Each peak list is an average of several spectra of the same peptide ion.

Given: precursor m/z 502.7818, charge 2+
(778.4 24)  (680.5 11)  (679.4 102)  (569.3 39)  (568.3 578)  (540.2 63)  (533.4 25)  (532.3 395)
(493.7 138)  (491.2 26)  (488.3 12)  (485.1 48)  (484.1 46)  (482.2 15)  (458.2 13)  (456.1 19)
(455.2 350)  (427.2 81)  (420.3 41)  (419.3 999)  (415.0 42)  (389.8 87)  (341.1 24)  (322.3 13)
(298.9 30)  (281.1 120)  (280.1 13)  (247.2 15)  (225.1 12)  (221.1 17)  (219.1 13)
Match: EPVFLPFR
Confidence: 0.99
Molecular formula: C50H73N11O11
Calculated mass: 1003.5491 Da
Matched intensity: 82%
From protein: Sideroflexin fsf1 (fsf1, O13793)
Residues: 78-85
Organism: Schizosaccharomyces pombe
Order taken from the database: E1-P2, P6-R8
Marked peaks: 419.3 y_3; 532.3 y_4; 679.4 y_5; 778.4 y_6; 389.8 y_6++; 455.2 b_4-H2O; 568.3 b_5-H2O; 493.7 precursor-H2O++; 420.3 y_3 M+1; 456.1 b_4-H2O M+1; 533.4 y_4 M+1; 569.3 b_5-H2O M+1; 680.5 y_5 M+1

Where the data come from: Biological source: Schizosaccharomyces pombe. Fragmentation technique: CID. Expect fragment mass errors of up to 0.5 m/z.